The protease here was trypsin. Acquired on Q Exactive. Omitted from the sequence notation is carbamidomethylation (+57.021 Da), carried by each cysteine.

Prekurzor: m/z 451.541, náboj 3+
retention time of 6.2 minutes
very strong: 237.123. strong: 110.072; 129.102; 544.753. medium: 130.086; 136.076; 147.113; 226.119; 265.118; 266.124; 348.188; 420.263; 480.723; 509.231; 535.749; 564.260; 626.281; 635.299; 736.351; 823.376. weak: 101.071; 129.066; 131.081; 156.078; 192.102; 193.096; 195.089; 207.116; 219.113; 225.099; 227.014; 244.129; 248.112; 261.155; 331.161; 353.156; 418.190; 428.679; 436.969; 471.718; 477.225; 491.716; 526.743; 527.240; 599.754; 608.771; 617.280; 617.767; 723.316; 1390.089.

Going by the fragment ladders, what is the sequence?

The precursor ion at m/z 451.541 carries charge 3+, so its neutral mass is 1351.601 Da.

y series, C-terminal end first, starting from the mass of water plus a proton (19.018):
y1 147.113: +128.095 = K
y2 261.155: +114.042 = N
y3 348.188: +87.033 = S
y4 477.225: +129.037 = E
y5 564.260: +87.035 = S
y6 635.299: +71.039 = A
y7 736.351: +101.052 = T
y8 823.376: +87.025 = S
From the final y ion to the whole peptide (MH+): 529.23 = a gap (residues unknown)

That gives <gap 529.23>STASESNK; these steps do not settle the rest.

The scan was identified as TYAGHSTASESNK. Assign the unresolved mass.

TYAGH weighs 529.228, for the gap of 529.23.
Calculated mass 1351.600 Da; observed 1351.601 Da.

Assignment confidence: 99%
Annotation: y(1) = 147.113, y(2) = 261.155, y(2)^2 = 131.081, y(3) = 348.188, y(4) = 477.225, y(5) = 564.260, y(6) = 635.299, y(7) = 736.351, y(8) = 823.376, y(9)^2 = 480.723, y(10)^2 = 509.231, y(11)^2 = 544.753, y(12)^2 = 626.281, b(2) = 265.118, y(1)-H2O = 129.102, y(1)-NH3 = 130.086, y(2)-NH3 = 244.129, y(3)-NH3 = 331.161, y(9)-H2O^2 = 471.718, y(11)-H2O^2 = 535.749, y(12)-NH3^2 = 617.767, a(2) = 237.123, int(AG-CO) = 101.071, int(AG) = 129.066, int(GH) = 195.089, int(HS) = 225.099, int(AGH) = 266.124, int(AGHS) = 353.156, imm(H) = 110.072, imm(Y) = 136.076